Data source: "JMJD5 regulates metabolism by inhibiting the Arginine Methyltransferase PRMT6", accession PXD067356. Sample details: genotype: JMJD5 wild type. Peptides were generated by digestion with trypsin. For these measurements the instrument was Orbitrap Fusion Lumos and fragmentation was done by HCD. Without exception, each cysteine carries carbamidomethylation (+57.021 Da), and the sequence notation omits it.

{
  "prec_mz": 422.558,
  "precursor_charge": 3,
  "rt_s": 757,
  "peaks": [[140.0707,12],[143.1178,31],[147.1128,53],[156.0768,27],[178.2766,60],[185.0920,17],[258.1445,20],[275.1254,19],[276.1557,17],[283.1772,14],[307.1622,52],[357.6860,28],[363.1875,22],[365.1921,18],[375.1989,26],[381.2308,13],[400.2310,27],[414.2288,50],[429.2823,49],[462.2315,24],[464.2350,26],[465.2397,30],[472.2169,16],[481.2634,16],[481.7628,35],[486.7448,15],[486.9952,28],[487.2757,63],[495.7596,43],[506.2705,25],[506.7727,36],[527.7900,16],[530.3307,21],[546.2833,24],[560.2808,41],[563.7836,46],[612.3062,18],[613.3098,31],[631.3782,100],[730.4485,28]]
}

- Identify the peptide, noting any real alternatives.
  RRNADTLYEK
Estimated confidence: 99%
Close rivals: none close

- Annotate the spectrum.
  147.11 y1 | 276.16 y2 | 307.16 b5^2 | 357.69 b6^2 | 414.23 b7^2 | 495.76 b8^2 | 560.28 b9^2 | 258.14 y2-H2O | 546.28 y9-H2O^2 | 481.26 b4-NH3

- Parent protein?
  Ankyrin repeat domain-containing protein 26 (ANKRD26, Q9UPS8, Homo sapiens), residues 802 to 811.

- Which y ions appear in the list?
  y1 and y2.

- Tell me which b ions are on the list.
  b5, b6, b7, b8 and b9.